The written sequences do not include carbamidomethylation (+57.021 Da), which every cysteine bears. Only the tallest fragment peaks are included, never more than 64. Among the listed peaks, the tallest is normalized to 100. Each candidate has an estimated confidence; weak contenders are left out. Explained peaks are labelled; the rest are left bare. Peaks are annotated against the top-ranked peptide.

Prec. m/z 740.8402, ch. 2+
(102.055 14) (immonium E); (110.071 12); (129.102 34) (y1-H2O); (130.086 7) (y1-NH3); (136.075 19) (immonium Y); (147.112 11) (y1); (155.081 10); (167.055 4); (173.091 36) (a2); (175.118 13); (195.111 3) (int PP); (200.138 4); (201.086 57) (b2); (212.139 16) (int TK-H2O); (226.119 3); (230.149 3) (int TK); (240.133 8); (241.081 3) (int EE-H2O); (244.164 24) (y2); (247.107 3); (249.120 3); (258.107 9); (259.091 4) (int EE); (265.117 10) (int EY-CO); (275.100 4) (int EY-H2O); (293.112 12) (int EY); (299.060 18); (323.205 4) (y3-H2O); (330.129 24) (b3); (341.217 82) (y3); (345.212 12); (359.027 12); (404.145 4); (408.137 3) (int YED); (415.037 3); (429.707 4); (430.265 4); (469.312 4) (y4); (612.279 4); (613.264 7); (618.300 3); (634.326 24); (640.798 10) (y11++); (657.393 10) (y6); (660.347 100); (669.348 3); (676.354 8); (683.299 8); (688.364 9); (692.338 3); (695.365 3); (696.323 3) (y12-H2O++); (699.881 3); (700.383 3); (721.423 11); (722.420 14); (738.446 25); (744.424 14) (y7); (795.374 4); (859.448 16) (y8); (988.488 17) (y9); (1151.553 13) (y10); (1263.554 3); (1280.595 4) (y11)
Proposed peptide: AEEYEDSSTKPPK, 99%
Modified residues: none; Molecular formula: C63H97N15O26; Monoisotopic mass: 1479.6729 Da; Precursor mass error: -4.8 ppm; Intensity explained: 56%; Organism: Homo sapiens; Neutral mass: 1479.666 Da

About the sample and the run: Species: Homo sapiens. Conditions of this sample: run type: fraction series; strain: MHCC97H; material: cells; health: hepatocellular carcinoma; method: Q Exactive, data-dependent LC-MS/MS. Note that fragmentation was by HCD.